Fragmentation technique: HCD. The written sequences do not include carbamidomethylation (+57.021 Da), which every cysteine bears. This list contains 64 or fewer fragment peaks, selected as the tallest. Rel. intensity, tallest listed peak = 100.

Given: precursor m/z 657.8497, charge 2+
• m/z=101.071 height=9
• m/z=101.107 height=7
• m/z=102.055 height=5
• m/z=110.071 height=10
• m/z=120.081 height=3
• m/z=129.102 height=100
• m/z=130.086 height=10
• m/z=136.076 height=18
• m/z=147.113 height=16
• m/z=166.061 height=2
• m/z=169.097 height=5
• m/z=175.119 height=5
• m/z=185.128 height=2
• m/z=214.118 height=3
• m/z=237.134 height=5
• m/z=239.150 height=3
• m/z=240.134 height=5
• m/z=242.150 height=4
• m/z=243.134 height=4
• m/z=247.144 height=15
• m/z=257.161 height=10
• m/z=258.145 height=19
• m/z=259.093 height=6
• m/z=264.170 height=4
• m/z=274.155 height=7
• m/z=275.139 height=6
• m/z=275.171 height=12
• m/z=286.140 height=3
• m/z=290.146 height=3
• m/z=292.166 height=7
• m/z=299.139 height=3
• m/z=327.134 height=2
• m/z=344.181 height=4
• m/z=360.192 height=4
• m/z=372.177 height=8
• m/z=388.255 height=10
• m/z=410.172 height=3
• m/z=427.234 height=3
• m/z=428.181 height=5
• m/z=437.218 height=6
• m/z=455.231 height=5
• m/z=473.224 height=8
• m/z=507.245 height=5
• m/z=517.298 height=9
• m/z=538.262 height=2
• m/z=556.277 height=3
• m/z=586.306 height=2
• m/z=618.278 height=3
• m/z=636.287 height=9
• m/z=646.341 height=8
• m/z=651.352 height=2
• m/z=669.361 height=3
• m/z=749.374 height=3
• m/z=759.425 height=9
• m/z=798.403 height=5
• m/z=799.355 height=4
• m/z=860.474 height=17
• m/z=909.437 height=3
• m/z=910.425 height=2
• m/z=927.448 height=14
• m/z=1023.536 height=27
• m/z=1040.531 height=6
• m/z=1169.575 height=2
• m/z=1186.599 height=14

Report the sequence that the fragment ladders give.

The neutral mass of the precursor (m/z 657.8497, 2+) is 1313.685 Da.

Starting from water plus a proton (19.018), the y series reads from the C-terminus:
y1 147.113: +128.095 = K
y2 275.171: +128.058 = Q
y3 388.255: +113.084 = L/I
y4 517.298: +129.043 = E
y5 646.341: +129.043 = E
y6 759.425: +113.084 = L/I
y7 860.474: +101.049 = T
y8 1023.536: +163.062 = Y
y9 1186.599: +163.063 = Y
From the final y ion to the whole peptide (MH+): 128.09 = K

The b ions, taken from the N-terminus, build up from a proton (1.007):
b2 292.166: +291.159 = perhaps K + Y (order unknown)
b3 455.231: +163.065 = Y
b4 556.277: +101.046 = T
b5 669.361: +113.084 = L/I
b6 798.403: +129.042 = E
b7 927.448: +129.045 = E
b8 1040.531: +113.083 = L/I
Between the last b ion and the whole peptide (MH+ - H2O): 256.15 = perhaps K + Q (order unknown)

For the matched peptide, KYYTLEEIQK, the calculated mass is 1313.687 Da. These steps cannot tell L from I.

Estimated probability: 0.99
Fragment assignments: 101.071 -> imm Q, 101.107 -> a1, 102.055 -> imm E, 129.102 -> y1-H2O, 130.086 -> y1-NH3, 136.076 -> imm Y, 147.113 -> y1, 242.150 -> int. IQ, 243.134 -> int. LE, 257.161 -> y2-H2O, 258.145 -> y2-NH3, 259.093 -> int. EE, 264.170 -> a2, 274.155 -> b2-H2O, 275.139 -> b2-NH3, 275.171 -> y2, 292.166 -> b2, 299.139 -> int. YY-CO, 327.134 -> int. YY, 344.181 -> int. TLE, 372.177 -> int. LEE, 388.255 -> y3, 410.172 -> int. YYT-H2O, 427.234 -> a3, 428.181 -> int. YYT, 437.218 -> b3-H2O, 455.231 -> b3, 473.224 -> int. TLEE, 507.245 -> int. YTLE, 517.298 -> y4, 538.262 -> b4-H2O, 556.277 -> b4, 646.341 -> y5, 651.352 -> b5-H2O, 669.361 -> b5, 759.425 -> y6, 798.403 -> b6, 860.474 -> y7, 909.437 -> b7-H2O, 910.425 -> b7-NH3, 927.448 -> b7, 1023.536 -> y8, 1040.531 -> b8, 1169.575 -> y9-NH3, 1186.599 -> y9